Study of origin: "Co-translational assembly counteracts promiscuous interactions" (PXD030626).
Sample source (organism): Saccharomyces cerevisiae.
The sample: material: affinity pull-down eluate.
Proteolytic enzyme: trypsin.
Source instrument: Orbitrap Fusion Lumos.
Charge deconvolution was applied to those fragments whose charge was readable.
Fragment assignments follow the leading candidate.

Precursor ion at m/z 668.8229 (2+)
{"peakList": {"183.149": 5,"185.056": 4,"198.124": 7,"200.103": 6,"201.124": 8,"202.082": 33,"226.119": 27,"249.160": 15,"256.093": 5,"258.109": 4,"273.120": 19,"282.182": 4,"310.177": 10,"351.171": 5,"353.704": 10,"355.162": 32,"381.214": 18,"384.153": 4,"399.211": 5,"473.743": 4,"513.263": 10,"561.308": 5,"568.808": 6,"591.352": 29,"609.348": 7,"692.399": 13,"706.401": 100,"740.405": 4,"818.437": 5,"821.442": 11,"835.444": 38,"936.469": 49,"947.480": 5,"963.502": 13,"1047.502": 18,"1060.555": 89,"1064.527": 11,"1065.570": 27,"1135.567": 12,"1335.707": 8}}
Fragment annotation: y(2) +YK 310.177, y(3) +A 381.214, y(5) +PI 591.352, y(6) +T 692.399, y(7) +E 821.442, y(8) +D 936.469, y(9) +Q 1064.527, y(10) +A 1135.567, b(2) +SN 202.082, b(3) +A 273.120, y(9)-NH3 1047.502, b(2)-NH3 185.056, b(3)-NH3 256.093, b(4)-NH3 384.153, internal-PIA 282.182
Sequences that fit:
1. SNAQDETPIAYK, very strong, 99%
Mods: none
Theoretical neutral mass: 1335.6307 Da
Explained intensity: 35%
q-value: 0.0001
Protein's organism: Saccharomyces cerevisiae
Residues whose order the peaks leave open: S1-N2, P8-I9, Y11-K12